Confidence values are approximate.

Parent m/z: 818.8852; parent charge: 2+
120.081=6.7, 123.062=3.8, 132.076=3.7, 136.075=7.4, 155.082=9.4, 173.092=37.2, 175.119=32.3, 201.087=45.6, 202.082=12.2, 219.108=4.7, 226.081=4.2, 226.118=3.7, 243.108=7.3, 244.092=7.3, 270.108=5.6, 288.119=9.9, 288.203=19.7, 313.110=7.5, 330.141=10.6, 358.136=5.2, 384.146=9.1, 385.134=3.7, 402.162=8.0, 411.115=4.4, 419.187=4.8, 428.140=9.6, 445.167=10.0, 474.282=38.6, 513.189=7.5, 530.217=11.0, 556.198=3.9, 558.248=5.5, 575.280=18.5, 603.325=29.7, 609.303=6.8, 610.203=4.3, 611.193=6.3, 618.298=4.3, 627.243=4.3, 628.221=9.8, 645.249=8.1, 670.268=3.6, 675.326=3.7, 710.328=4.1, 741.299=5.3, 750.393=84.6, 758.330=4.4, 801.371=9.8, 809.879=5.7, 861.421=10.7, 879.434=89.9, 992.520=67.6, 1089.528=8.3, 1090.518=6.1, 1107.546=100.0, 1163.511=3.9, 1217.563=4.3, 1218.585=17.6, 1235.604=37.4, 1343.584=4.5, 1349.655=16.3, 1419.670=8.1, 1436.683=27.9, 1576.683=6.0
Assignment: AESNQDLEFEWLR - high, 99%
Calculated mass: 1635.7529 Da; Error: +1.8 ppm; Cleavages seen: 11 of 12; Observed mass: 1635.756 Da; Order not shown by the fragments: A1-E2
Labelled peaks: {"1107.546": "y8", "879.434": "y6", "750.393": "y5", "992.520": "y7", "201.087": "b2", "474.282": "y3", "1235.604": "y9", "173.092": "a2", "175.119": "y1", "603.325": "y4", "1436.683": "y11", "288.203": "y2", "1218.585": "y9-NH3", "1349.655": "y10", "202.082": "SN internal", "530.217": "b5", "861.421": "y6-H2O", "330.141": "SNQ internal", "445.167": "SNQD internal", "288.119": "b3", "628.221": "b6-NH3", "1089.528": "y8-H2O", "645.249": "b6", "402.162": "b4", "513.189": "b5-NH3", "243.108": "NQ internal", "244.092": "QD internal", "609.303": "y9-H2O²⁺", "120.081": "imm. F", "1090.518": "y8-NH3", "809.879": "precursor-H2O²⁺", "270.108": "b3-H2O", "741.299": "b7-NH3", "358.136": "NQD internal", "758.330": "b7", "710.328": "y11-NH3²⁺", "385.134": "b4-NH3", "675.326": "y10²⁺"}

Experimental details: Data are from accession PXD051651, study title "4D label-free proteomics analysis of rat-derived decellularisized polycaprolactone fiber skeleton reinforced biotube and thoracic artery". The sample under study is from Rattus norvegicus. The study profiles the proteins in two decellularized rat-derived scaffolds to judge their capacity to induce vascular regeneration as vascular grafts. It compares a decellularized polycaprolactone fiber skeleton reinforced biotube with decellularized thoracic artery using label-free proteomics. Digestion was done with trypsin. The peptide ions were fragmented by HCD; the mass spectrometer was Orbitrap Fusion.